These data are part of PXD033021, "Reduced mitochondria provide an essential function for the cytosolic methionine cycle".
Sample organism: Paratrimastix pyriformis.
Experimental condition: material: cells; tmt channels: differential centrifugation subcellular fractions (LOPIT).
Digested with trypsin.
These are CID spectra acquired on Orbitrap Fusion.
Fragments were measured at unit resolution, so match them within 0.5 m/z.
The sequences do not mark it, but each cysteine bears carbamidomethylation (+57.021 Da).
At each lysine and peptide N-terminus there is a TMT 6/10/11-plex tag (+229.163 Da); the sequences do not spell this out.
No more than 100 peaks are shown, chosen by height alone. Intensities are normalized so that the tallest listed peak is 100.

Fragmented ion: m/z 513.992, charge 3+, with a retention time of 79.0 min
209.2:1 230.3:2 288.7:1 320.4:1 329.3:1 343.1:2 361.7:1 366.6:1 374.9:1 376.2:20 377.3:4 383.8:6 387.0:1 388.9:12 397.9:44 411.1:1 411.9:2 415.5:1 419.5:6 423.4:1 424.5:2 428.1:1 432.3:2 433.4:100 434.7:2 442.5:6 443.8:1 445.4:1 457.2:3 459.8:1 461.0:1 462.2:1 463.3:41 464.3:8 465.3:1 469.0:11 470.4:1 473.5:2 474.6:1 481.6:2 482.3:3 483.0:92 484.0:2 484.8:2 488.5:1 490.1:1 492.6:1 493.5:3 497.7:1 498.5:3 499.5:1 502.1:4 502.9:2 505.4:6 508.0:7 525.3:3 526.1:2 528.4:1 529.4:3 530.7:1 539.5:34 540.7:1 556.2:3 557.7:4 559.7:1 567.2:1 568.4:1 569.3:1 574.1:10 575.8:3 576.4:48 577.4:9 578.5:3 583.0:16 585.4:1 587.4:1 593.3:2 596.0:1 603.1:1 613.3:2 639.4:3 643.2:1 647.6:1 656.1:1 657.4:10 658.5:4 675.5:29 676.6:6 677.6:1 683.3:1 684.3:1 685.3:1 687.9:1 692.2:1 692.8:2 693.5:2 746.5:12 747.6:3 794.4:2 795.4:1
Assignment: LNVTHAVISK (confidence 99%)
Elemental formula: C64[13C]8H124N16[15N]2O18 | Calculated mass: 1538.9550 Da | Backbone bonds with an ion: 7 of 9 | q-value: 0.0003 | Protein: glutamine--tRNA ligase (PAPYR_2615, A0ABQ8URK0) | Protein's organism: Paratrimastix pyriformis | Residues the ladder does not order: L1-N2, V3-T4
Fragment ions:
ion	m/z
y1	376.2
y1 iso1	377.3
b5-H2O²⁺	388.9
b5²⁺	397.9
b6²⁺	433.4
y6²⁺	442.5
b2	457.2
y2	463.3
y2 iso1	464.3
b7²⁺	483.0
b8²⁺	539.5
b9-H2O²⁺	574.1
y3	576.4
y3 iso1	577.4
b9²⁺	583.0
b4-H2O	639.4
b4	657.4
y4	675.5
y4 iso1	676.6
y5	746.5
y5 iso1	747.6